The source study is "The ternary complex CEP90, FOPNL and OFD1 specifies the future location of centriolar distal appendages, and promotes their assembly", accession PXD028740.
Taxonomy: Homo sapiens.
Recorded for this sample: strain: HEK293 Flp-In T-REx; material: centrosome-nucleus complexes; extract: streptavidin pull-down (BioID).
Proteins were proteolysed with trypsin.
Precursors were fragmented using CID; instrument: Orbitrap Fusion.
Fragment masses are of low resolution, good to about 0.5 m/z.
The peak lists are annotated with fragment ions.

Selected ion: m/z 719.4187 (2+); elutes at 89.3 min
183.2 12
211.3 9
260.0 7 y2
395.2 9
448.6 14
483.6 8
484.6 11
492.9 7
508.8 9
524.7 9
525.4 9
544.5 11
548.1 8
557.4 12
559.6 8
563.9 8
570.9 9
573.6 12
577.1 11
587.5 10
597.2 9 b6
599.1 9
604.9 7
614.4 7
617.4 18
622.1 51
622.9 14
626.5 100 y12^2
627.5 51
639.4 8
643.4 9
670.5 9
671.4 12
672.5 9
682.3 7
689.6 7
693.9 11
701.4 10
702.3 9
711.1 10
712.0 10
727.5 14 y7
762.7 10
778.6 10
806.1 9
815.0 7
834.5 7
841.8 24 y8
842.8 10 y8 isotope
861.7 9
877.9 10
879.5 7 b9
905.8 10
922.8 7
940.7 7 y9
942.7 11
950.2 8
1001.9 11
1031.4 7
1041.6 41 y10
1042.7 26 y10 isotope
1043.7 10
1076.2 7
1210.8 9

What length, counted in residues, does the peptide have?
Residue count: 14.

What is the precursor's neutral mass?
In daltons, 1436.823, from (m/z − 1.00728) × 2.

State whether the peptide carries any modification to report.
No reportable modification.

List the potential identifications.
GEPITVNPALVSLK
Reliability: 98%

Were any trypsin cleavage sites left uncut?
No missed cleavages.